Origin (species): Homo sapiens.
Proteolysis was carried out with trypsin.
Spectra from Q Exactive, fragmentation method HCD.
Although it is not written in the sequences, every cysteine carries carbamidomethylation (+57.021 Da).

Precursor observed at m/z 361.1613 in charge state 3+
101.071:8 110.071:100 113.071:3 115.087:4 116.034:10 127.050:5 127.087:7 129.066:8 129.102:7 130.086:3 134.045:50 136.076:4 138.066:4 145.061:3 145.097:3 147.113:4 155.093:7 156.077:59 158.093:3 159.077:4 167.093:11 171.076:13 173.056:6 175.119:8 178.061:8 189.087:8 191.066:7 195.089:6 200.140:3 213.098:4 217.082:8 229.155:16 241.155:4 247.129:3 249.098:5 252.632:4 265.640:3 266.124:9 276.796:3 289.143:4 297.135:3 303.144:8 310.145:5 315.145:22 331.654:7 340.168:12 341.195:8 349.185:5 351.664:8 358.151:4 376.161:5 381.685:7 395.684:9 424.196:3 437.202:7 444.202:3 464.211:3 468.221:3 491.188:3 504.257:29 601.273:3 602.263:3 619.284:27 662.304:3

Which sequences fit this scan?
HQTTHGQTGD
Posterior probability: 99%

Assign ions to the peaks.
imm(Q): 101.071
imm(H): 110.071
y1-H2O: 116.034
y1: 134.045
y2-H2O: 173.056
y2: 191.066
b2-NH3: 249.098
b2: 266.124
b5^2: 303.144
b6^2: 331.654
y7^2: 358.151
b7^2: 395.684
internal THGQ: 424.196
b8-H2O^2: 437.202
b4: 468.221
b6: 662.304

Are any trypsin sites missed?
Count: 0.

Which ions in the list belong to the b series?
b2, b4, b5, b6 and b7.